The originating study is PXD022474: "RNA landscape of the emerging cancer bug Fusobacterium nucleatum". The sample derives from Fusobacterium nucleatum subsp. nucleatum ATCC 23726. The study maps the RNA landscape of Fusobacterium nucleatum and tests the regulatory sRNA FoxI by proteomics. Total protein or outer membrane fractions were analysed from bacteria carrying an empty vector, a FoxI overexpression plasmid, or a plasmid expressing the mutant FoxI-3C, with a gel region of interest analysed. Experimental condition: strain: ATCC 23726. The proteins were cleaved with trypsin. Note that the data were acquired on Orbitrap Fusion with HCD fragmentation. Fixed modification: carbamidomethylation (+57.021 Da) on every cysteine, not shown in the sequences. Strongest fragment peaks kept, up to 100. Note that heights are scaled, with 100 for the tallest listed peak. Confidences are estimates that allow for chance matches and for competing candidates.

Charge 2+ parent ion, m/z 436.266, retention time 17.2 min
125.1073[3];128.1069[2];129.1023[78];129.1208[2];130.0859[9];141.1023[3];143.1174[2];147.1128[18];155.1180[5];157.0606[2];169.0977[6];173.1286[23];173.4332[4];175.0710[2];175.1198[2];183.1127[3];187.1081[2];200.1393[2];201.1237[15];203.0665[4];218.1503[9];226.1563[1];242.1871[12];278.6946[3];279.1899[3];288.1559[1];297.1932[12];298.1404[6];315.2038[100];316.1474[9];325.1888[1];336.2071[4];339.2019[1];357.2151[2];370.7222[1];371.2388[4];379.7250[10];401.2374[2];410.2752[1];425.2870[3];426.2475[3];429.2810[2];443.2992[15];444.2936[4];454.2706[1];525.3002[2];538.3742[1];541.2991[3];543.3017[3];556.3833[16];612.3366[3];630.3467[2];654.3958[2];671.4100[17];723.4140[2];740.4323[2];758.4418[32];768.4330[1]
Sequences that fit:
1. LSDLKPAK (very strong, 99%)
Modified residues: none
Molecular formula: C39H70N10O12
Monoisotopic mass: 870.5175 Da
Cleavages seen: 7 of 7
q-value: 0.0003
From protein: UDP-N-acetylglucosamine 1-carboxyvinyltransferase (murA, Q8RIQ1)
Taxon: Fusobacterium nucleatum
What each peak is:
- y1-H2O, 129.1023
- y1-NH3, 130.0859
- internal PA-CO, 141.1023
- y1, 147.1128
- internal PA, 169.0977
- a2, 173.1286
- internal SD-CO, 175.0710
- b2-H2O, 183.1127
- y2-H2O, 200.1393
- b2, 201.1237
- internal SD, 203.0665
- y2, 218.1503
- internal KP, 226.1563
- internal LK, 242.1871
- y5²⁺, 278.6946
- a3, 288.1559
- y3-H2O, 297.1932
- b3-H2O, 298.1404
- y3, 315.2038
- b3, 316.1474
- y6²⁺, 336.2071
- internal DLK, 357.2151
- y7-H2O²⁺, 370.7222
- y7²⁺, 379.7250
- internal LKPA, 410.2752
- y4-H2O, 425.2870
- y4, 443.2992
- internal DLKP, 454.2706
- y5, 556.3833
- y6, 671.4100
- y7-H2O, 740.4323
- y7, 758.4418